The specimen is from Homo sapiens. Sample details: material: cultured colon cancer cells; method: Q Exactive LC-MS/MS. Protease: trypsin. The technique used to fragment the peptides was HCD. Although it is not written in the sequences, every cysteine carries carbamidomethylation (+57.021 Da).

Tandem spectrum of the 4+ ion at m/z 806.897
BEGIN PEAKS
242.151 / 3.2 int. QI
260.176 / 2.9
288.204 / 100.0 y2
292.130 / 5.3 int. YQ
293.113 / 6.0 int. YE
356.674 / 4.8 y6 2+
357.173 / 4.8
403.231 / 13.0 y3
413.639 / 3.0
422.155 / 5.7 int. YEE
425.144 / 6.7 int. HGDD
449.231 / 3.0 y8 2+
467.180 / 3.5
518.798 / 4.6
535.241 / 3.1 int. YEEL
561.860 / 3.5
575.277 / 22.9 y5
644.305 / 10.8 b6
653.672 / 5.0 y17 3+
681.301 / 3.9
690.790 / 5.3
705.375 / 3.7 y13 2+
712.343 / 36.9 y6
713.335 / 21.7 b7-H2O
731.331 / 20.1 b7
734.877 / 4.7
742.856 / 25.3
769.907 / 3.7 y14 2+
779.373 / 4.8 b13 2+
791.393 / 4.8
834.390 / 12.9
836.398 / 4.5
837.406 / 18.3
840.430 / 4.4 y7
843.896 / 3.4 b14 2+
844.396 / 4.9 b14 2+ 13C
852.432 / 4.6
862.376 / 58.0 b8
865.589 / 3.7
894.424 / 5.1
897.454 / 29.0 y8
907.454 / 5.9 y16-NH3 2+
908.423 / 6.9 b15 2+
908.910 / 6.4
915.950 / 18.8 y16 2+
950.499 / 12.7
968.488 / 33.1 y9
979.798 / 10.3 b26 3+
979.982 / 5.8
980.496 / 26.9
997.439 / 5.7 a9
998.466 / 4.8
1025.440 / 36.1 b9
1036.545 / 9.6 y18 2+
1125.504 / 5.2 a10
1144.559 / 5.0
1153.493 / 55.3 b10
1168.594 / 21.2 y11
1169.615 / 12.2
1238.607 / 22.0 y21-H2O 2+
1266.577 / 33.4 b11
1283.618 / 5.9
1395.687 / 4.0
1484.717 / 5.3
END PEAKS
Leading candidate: SRAEAESMYQIKYEELQSLAGKHGDDLR
Probability correct: 99%
Chemical formula: C137H218N40O48S; Calculated mass: 3223.5568 Da; Bond coverage: 18 of 27; Protein: Keratin, type II cytoskeletal 8 (KRT8, P05787); Location: 274-301; Measured neutral mass: 3223.559 Da; Stretches of unproven order: S1-E6, L16-Q17, S18-L19, G24-D25, L27-R28